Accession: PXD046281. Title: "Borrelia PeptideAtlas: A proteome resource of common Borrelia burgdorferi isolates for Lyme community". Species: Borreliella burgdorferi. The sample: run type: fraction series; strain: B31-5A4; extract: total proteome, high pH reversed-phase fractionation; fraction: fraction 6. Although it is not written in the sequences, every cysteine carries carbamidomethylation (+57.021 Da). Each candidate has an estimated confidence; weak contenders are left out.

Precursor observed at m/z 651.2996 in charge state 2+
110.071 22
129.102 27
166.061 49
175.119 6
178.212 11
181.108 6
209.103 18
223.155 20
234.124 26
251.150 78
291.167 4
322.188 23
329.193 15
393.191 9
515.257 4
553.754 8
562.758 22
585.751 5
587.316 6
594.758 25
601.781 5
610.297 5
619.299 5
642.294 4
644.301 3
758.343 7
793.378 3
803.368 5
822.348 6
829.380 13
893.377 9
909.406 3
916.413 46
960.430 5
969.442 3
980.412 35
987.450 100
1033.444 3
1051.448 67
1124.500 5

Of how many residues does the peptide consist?
12 residues in total.

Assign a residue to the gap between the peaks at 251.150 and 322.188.
Spacing 71.038 -> alanine (A), residue mass 71.037.

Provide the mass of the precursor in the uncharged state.
The m/z less the proton mass (1.00728), all multiplied by 2, is 1300.585 Da.

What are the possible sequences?
IHASANEADAM(+15.99)R
Conf.: high

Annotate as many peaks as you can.
y10-CH4SO = 987.450 | b2 = 251.150 | y10 = 1051.448 | y9-CH4SO = 916.413 | y11²⁺ = 594.758 | b3 = 322.188 | y11-CH4SO²⁺ = 562.758 | imm H = 110.071 | a2 = 223.155 | internal HA = 209.103 | y3-CH4SO = 329.193 | y8-CH4SO = 829.380 | y8 = 893.377 | y3 = 393.191 | y7-CH4SO = 758.343 | internal HA-CO = 181.108 | y7 = 822.348 | y1 = 175.119 | parent-CH4SO²⁺ = 619.299 | y11-H2O²⁺ = 585.751 | y11-CH4SO = 1124.500 | y5-CH4SO = 515.257 | parent-H2O²⁺ = 642.294 | y10-H2O = 1033.444 | y6-CH4SO = 644.301 | b9 = 909.406

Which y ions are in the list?
y1, y3, y7, y8, y10 and y11.

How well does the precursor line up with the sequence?
The calculated m/z is 651.2988, so the error is +1.3 ppm.